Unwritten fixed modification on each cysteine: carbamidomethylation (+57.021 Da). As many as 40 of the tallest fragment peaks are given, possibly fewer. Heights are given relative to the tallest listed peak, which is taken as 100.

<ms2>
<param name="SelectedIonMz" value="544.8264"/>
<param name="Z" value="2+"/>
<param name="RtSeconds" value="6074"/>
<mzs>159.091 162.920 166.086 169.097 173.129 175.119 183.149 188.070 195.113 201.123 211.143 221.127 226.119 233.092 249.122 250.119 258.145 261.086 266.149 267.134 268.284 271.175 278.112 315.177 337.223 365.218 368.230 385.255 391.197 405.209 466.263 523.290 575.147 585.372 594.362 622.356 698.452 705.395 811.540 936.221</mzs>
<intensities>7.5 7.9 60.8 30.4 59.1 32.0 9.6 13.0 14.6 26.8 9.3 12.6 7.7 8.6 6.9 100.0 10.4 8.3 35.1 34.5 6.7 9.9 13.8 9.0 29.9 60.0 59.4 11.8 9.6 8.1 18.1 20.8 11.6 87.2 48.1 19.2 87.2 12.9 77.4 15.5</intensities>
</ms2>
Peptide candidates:
  NYLLSLPLR, probability 99%
Modified residues: none
Calculated monoisotopic mass: 1087.6390 Da
Precursor mass error: -0.7 ppm
Intensity explained: 54%
Cleavages seen: 5 of 8
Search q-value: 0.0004
Order taken from the database: N1-Y2, S5-L6, P7-L8
Peak assignments: 250.119 (a2); 585.372 (y5); 698.452 (y6); 811.540 (y7); 368.230 (y3-NH3); 173.129 (internal LS-CO); 175.119 (y1); 201.123 (internal LS); 278.112 (b2); 385.255 (y3); 271.175 (y2-NH3); 391.197 (b3); 183.149 (internal LP-CO); 211.143 (internal LP); 261.086 (b2-NH3)

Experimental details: Proteolytic enzyme: trypsin. The mass spectrometer used for acquisition was Q Exactive.